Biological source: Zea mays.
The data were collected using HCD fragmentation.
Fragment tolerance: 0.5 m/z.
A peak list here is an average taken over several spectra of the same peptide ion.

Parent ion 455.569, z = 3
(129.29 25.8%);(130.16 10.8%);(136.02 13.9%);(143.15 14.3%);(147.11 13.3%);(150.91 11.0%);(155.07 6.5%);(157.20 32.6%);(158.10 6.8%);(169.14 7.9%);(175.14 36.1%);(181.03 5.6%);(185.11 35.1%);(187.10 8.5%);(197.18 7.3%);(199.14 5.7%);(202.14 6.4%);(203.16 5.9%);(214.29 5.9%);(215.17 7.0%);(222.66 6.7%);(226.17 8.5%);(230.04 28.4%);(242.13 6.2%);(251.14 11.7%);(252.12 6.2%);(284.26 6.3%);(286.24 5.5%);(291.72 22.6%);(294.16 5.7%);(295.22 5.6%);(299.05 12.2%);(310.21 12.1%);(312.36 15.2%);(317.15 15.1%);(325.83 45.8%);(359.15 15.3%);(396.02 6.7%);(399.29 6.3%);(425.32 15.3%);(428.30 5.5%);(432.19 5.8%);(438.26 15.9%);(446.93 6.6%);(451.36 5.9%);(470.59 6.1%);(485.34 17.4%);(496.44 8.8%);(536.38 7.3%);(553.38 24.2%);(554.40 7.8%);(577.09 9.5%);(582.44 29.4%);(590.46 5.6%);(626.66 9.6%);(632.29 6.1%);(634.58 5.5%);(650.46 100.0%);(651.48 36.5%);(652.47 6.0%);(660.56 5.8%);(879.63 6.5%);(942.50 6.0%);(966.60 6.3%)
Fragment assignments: 175.14 y1 +R | 312.36 y2 +H | 425.32 y3 +I | 496.44 y4 +A | 553.38 y5 +G | 650.46 y6 +P | 325.83 y6++ | 879.63 y9 +GGD | 966.60 y10 +S | 626.66 y13++ +AVD | 185.11 b2 +LA | 284.26 b3 +V | 399.29 b4 +D | 536.38 y5-NH3 | 291.72 b7-H2O++ | 157.20 a2 or y1-H2O | 554.40 y5 13C | 651.48 y6 13C
Possible sequences:
1. LAVDSGGDPGAIHR: 0.99
Modifications: none
Formula: C57H93N19O20
Calculated mass: 1363.6844 Da
Bond coverage: 11 of 13